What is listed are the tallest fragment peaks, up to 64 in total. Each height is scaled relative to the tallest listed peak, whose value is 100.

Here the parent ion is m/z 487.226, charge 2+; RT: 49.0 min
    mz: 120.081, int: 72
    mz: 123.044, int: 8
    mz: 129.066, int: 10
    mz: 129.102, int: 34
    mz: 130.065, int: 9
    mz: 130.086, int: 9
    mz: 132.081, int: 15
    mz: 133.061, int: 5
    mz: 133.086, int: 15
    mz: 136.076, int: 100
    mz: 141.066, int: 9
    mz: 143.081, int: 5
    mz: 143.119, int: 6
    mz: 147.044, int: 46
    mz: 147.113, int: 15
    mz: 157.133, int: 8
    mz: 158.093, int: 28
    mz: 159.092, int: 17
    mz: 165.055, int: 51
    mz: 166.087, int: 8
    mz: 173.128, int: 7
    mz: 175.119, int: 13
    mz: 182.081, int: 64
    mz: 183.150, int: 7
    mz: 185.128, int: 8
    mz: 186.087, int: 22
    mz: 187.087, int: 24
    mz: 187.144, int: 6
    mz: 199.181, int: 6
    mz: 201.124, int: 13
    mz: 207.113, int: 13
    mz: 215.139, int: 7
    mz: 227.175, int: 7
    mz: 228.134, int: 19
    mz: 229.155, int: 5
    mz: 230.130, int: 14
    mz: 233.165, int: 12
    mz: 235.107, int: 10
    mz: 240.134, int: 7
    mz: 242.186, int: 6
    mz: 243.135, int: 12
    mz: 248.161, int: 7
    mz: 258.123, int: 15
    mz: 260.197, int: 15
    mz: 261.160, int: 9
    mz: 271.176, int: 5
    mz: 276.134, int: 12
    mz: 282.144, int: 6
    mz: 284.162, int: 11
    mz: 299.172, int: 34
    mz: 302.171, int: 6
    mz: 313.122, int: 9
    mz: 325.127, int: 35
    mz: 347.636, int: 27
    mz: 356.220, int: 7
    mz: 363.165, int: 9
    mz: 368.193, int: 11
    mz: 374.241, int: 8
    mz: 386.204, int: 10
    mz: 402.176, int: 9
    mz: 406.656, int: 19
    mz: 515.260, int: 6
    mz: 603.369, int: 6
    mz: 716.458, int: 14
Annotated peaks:
- imm. F, 120.081
- imm. Y, 136.076
- a(2), 158.093
- y(1), 182.081
- b(2), 186.087
- a(3), 271.176
- b(3)-NH3, 282.144
- b(3), 299.172
- y(2), 313.122
- SFQ internal, 363.165
- b(4)-H2O, 368.193
- b(4), 386.204
- b(5)-H2O, 515.260
Assignment: NAISFQMY - confident
Modifications: none
Molecular formula: C44H64N10O13S
Calculated monoisotopic mass: 972.4375 Da
Backbone bonds with an ion: 5 of 7
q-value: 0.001
Order not fixed by the main ion series: N1-A2, F5-Q6

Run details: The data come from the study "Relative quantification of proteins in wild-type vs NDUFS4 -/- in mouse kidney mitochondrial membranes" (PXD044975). Taxonomy: Mus musculus. Digestion enzyme: trypsin. The fragmentation method was HCD, and the measurements were made on Q Exactive HF.